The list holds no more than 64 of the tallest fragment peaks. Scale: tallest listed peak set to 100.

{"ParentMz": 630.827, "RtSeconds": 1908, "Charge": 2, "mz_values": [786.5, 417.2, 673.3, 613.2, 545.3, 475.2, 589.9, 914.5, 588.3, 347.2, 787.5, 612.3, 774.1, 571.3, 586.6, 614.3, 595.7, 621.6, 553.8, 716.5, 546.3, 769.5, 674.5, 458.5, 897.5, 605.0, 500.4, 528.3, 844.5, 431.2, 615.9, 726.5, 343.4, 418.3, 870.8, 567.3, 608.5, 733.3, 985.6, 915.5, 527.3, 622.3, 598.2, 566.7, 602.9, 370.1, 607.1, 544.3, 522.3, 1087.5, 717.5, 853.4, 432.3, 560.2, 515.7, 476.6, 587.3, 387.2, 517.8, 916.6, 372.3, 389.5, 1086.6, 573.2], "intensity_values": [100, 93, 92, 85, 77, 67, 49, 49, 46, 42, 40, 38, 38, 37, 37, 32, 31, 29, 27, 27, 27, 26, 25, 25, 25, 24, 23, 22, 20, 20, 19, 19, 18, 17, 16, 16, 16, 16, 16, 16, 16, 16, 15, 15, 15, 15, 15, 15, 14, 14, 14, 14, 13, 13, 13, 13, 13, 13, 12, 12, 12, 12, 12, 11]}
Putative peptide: AGFAQLQQGGQR [0.99]
Theoretical neutral mass: 1259.6371 Da
Explained intensity: 50%
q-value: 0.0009
Neutral mass: 1259.639 Da
Interpreted peaks: 417.2: y4; 545.3: y5; 673.3: y6; 786.5: y7; 914.5: y8; 985.6: y9; 347.2: b4; 475.2: b5; 588.3: b6; 716.5: b7; 844.5: b8; 1086.6: b11; 527.3: y5-H2O; 528.3: y5-NH3; 897.5: y8-NH3; 571.3: b6-NH3; 418.3: y4 isotope; 546.3: y5 isotope; 674.5: y6 isotope; 717.5: b7 isotope; 787.5: y7 isotope; 915.5: y8 isotope

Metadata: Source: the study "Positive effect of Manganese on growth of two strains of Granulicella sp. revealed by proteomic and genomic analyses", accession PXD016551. The analysed material came from Granulicella sp. Experimental condition: strain: WH15; genome: CP042596; material: cells (cytosolic protein extract); time: day 4 of growth; medium: PSYL5 medium. For digestion, trypsin was used. Mass spectrometer LTQ Orbitrap Velos, fragmentation CID. Low-resolution MS/MS; allow 0.5 m/z on fragment masses.